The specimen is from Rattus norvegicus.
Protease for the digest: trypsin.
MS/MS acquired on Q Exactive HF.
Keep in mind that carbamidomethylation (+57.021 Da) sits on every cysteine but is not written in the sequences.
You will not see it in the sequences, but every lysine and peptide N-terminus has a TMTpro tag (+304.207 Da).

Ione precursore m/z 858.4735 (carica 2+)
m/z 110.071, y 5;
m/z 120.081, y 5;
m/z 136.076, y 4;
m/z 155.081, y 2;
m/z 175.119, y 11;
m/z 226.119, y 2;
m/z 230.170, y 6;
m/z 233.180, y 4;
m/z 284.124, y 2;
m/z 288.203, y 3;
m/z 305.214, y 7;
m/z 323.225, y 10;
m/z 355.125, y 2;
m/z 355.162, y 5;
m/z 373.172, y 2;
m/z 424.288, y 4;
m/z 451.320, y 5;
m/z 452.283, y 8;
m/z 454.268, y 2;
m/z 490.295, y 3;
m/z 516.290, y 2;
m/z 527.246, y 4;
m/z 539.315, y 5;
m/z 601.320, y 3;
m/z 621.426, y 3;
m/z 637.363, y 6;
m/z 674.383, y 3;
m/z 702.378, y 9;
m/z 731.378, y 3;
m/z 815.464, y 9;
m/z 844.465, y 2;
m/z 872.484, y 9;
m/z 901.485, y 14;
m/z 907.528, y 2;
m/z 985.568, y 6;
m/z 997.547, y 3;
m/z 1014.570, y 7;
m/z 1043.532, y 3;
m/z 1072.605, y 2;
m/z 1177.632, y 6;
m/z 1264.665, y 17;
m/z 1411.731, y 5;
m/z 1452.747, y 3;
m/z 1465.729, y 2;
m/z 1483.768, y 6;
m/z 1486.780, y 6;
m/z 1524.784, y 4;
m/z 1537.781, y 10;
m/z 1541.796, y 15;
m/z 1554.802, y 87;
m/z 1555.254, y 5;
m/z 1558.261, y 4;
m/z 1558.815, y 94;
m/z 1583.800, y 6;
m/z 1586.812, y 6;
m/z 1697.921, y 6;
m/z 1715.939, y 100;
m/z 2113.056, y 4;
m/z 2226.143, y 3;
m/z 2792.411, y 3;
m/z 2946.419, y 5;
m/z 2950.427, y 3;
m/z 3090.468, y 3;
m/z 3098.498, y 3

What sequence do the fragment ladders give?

The precursor's neutral mass is 1714.932 Da, given m/z 858.4735 and charge 2+.

y series, read from the C-terminus, beginning at water plus a proton (19.018):
y1 175.119: +156.101 = R
y2 288.203: +113.084 = L/I
y4 516.290: +228.087 = tentatively M + P, or N + N, order unknown
y6 731.378: +215.088 = tentatively N + T, or Q + S, order unknown
y7 844.465: +113.087 = L/I
y8 901.485: +57.020 = G
y9 1014.570: +113.085 = L/I
y10 1177.632: +163.062 = Y
y11 1264.665: +87.033 = S
Intact peptide (MH+) less the final y ion: 451.27 = F with the terminal +304.21

b series from the N-terminal end, starting value H+ (1.007):
b1 452.283: +451.276 = F with the terminal +304.21
b2 539.315: +87.032 = S
b3 702.378: +163.063 = Y
b4 815.464: +113.086 = L/I
b5 872.484: +57.020 = G
b6 985.568: +113.084 = L/I
b7 1072.605: +87.037 = S

b 1072.605 plus y 516.290 differs from the neutral mass plus two protons by 128.05 = Q

The steps fix FSYLGLSQ{228.087}LR, where a mass stands for residues that they leave open. Mass does not tell L from I, so L stands for either.

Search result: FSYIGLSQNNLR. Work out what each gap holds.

- NN: calculated 228.086, observed 228.087
The whole peptide comes to 1714.933 Da, against 1714.932 measured.

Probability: 99%
Peak identities:
120.081: F immonium
136.076: Y immonium
175.119: y1+
288.203: y2+
305.214: intact tag
424.288: a1+
452.283: b1+
516.290: y4+
539.315: b2+
674.383: a3+
702.378: b3+
731.378: y6+
815.464: b4+
844.465: y7+
872.484: b5+
901.485: y8+
985.568: b6+
997.547: y9-NH3+
1014.570: y9+
1072.605: b7+
1177.632: y10+
1264.665: y11+
1411.731: b10-NH3+
1715.939: precursor+